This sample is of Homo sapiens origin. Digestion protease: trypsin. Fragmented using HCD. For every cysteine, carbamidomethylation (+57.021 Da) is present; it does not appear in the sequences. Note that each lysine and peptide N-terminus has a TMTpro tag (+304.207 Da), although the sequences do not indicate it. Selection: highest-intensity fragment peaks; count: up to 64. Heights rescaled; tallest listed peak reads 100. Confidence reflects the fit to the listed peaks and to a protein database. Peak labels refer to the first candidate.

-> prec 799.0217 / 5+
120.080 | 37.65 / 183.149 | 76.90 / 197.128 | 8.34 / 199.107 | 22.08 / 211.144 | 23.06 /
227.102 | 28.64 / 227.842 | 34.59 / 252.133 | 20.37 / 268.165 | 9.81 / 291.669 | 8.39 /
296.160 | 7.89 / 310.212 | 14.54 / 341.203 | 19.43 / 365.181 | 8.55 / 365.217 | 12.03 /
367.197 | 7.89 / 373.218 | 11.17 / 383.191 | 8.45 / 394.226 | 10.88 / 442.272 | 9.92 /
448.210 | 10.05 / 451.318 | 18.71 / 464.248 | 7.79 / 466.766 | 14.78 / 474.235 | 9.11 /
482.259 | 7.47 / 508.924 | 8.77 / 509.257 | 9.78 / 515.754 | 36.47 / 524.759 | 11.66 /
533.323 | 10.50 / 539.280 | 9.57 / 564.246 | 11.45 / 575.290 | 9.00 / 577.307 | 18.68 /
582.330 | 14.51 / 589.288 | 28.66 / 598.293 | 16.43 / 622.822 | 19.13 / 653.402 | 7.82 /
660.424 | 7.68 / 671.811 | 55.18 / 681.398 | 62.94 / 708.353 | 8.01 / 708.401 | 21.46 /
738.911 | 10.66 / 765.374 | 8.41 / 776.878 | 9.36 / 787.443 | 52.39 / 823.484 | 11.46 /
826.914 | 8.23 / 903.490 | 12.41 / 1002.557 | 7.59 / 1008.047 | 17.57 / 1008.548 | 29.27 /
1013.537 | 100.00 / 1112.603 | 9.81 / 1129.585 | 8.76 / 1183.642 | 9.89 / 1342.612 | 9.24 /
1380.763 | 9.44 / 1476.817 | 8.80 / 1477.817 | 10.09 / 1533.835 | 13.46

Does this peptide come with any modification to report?
Yes, phosphorylation on S3 and oxidation on M9.

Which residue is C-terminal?
The residue is arginine (R).

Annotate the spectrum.
373.218 y3
577.307 y5
787.443 y7
394.226 y7²⁺
1013.537 y9
1112.603 y10
1183.642 y11
1476.817 y14
738.911 y14²⁺
1533.835 y15
1008.047 y20²⁺
442.272 b1
474.235 b6²⁺
524.759 b7²⁺
598.293 b8²⁺
1342.612 b9
671.811 b9²⁺
776.878 b11²⁺
252.133 y4-NH3²⁺
582.330 b3-H3PO4
291.669 b3-H3PO4²⁺
681.398 b4-H3PO4
341.203 b4-H3PO4²⁺
515.754 b7-H2O²⁺
589.288 b8-H2O²⁺
622.822 b9-H3PO4²⁺
183.149 int(PI-CO)
197.128 int(VP)
199.107 int(PT)
211.144 int(PI)
227.102 int(PE)
268.165 int(VPA)
296.160 int(PPT)
310.212 int(PIV)
365.217 int(PPVA)
383.191 int(PPTS)
482.259 int(PPTSV)
539.280 int(PPTSVG)
564.246 int(PATFM(ox))
120.080 imm F
1008.548 y20²⁺ 13C
1477.817 y14 13C

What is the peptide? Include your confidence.
HAS(ph)VPATFM(ox)PIVVPEPPTSVGPPVAVPEPIGFPTR
Est. probability: 99%
Alternatives: n/a

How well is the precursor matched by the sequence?
Against the calculated m/z of 799.0211, the error is +0.8 ppm.

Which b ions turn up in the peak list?
b1, b6, b7, b8, b9 and b11.

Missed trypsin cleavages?
No missed sites.

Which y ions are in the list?
y3, y5, y7, y9, y10, y11, y14, y15 and y20.